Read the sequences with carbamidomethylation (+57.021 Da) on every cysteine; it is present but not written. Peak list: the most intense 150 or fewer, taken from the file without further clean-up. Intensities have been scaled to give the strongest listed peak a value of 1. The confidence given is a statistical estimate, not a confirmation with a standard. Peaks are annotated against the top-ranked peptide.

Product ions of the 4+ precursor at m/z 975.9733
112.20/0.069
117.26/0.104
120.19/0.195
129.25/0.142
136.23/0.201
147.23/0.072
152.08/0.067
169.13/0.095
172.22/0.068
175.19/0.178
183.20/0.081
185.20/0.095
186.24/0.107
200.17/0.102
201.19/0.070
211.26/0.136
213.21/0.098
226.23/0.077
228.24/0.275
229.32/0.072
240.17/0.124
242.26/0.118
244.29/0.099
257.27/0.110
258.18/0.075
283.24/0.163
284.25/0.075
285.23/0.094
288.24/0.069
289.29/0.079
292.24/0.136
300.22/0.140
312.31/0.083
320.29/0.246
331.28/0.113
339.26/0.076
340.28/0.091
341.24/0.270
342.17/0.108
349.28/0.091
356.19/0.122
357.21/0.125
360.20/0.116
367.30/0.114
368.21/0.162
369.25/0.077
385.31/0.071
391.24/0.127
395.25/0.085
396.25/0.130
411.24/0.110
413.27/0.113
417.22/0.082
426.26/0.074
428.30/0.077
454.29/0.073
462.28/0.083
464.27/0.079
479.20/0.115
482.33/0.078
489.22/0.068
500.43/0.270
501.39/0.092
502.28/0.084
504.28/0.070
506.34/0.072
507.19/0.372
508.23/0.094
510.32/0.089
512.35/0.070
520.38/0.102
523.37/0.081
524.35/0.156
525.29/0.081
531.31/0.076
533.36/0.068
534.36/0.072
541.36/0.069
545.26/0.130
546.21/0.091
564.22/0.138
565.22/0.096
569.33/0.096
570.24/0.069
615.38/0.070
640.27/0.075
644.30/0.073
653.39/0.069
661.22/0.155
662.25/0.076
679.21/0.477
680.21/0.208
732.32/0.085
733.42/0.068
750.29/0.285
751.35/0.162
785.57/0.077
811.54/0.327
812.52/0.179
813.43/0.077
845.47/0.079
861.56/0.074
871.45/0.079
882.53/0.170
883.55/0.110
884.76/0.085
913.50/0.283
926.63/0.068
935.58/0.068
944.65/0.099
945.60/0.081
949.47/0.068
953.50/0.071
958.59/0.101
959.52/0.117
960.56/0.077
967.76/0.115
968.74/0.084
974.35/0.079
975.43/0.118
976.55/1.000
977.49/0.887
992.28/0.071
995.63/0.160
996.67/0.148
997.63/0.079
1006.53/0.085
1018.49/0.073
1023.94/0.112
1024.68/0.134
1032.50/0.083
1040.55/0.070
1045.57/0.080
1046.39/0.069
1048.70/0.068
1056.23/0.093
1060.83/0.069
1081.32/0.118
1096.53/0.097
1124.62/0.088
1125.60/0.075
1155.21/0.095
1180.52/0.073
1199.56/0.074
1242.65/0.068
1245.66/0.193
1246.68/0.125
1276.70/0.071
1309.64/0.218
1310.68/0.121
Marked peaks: 175.19 = y1+ +R, 288.24 = y2+ +I, 500.43 = y4+ +LV, 615.38 = y5+ +D, 811.54 = y7+ +PV, 882.53 = y8+ +A, 995.63 = y9+ +L, 1124.62 = y10+ +E, 228.24 = b2+ +VQ, 356.19 = b3+ +Q, 413.27 = b4+ +G, 339.26 = b3-NH3+, 395.25 = b4-H2O+, 396.25 = b4-NH3+, 510.32 = b5-NH3+, 200.17 = a2+, 501.39 = y4+ isotope, 812.52 = y7+ isotope, 883.55 = y8+ isotope, 1125.60 = y10+ isotope
Proposed sequence: VQQGNLQPDQIDEEM[Oxidation]LNQHVCM[Oxidation]HELAPVDLVIR [0.90]
Modified residues: oxidation on M15 and oxidation on M22
Molecular formula: C164H266N48O56S3
Intensity explained: 15%
Backbone bonds with an ion: 11 of 32
From protein: Ditrans,polycis-undecaprenyl-diphosphate synthase ((2E,6E)-farnesyl-diphosphate specific) (uppS, P60474)
Location: 162-194
Organism: Escherichia coli
Order not fixed by the main ion series: V1-Q2, N5-H23, P27-V28, L30-V31

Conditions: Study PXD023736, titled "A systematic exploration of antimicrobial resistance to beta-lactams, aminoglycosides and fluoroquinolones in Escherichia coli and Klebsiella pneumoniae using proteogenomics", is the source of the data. Sample from Escherichia coli. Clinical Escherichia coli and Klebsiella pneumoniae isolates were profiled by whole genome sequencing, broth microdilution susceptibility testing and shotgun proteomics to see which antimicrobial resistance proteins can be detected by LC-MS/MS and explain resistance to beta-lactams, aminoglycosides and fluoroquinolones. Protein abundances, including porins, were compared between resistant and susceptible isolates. The sample: material: cell pellet; medium: Mueller-Hinton II broth; time: overnight culture. Peptides were produced with trypsin as the protease. Spectra were acquired by HCD fragmentation; the instrument was Orbitrap Fusion Lumos. Fragment masses are of low resolution, good to about 0.5 m/z.